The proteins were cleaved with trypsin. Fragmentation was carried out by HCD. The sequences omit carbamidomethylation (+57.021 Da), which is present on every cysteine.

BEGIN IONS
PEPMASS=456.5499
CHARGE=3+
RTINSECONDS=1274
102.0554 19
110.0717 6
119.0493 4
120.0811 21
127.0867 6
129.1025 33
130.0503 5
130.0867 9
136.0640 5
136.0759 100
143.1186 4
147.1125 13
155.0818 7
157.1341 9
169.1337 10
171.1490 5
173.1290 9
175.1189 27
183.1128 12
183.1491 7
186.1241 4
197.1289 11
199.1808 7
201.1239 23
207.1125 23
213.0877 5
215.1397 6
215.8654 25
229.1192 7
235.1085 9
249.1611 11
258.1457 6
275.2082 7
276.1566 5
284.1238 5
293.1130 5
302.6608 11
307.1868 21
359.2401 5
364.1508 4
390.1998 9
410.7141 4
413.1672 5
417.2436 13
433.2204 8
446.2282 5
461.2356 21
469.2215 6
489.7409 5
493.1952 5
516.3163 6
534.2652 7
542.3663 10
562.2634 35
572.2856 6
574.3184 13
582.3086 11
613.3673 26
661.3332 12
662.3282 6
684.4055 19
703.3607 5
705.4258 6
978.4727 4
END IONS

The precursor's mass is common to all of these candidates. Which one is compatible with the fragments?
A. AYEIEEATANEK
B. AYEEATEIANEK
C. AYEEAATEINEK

B: AYEEATEIANEK. A count of matched b and y ions gives 6 for A, 9 for B and 6 for C.

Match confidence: confident
What each peak is:
136.0759 → imm. Y
129.1025 → y1-H2O
207.1125 → a2
461.2356 → y4
102.0554 → imm. E
147.1125 → y1
574.3184 → y5
390.1998 → y3
130.0867 → y1-NH3
235.1085 → b2
258.1457 → y2-H2O
276.1566 → y2
703.3607 → y6
493.1952 → b4
364.1508 → b3